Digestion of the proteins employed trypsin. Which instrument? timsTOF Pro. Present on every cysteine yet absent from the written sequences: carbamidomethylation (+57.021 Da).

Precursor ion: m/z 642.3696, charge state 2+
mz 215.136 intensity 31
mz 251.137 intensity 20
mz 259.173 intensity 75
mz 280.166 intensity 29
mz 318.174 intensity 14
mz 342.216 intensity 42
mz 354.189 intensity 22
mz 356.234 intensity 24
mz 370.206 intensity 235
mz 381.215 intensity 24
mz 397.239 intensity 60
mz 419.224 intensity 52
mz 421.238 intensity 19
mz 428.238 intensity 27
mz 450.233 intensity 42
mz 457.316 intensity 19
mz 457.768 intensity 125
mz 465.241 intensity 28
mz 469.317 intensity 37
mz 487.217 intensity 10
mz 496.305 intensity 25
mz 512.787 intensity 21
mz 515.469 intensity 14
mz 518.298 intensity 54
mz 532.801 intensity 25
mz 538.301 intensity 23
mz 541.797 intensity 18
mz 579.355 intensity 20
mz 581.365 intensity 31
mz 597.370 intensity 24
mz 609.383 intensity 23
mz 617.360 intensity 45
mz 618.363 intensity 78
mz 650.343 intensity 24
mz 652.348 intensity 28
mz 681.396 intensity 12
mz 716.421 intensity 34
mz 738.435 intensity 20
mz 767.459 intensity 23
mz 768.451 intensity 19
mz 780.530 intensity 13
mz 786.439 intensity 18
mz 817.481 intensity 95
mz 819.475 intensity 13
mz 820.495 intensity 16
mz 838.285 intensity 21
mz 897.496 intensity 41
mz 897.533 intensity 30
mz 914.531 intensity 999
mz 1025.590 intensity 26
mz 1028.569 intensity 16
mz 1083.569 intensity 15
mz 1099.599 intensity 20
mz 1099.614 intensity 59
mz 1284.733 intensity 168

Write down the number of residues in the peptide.
13 residues long.

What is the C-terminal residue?
K (lysine).

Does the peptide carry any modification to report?
Negative.

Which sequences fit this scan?
IAGQPTVVVTGNK
Match confidence: very high

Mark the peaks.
{"y3": 318.174, "y4": 419.224, "y5": 518.298, "y6": 617.360, "y7": 716.421, "y8": 817.481, "y9": 914.531, "y9++": 457.768, "y11": 1099.614, "b4": 370.206, "y9-NH3": 897.496, "y10-H2O++": 512.787, "y11-NH3++": 541.797, "b5-NH3": 450.233, "b7-NH3": 650.343, "a4": 342.216}

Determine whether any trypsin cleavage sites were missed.
Zero.

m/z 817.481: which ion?
m/z: 817.481 | Ion: y8 | Description: the last 8 residues (TVVVTGNK), charge 1+

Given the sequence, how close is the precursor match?
The calculated m/z equals 642.3695; accordingly, the error equals +0.1 ppm.

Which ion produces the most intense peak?
Peak m/z 914.531 -> y9: the last 9 residues (PTVVVTGNK), charge 1+.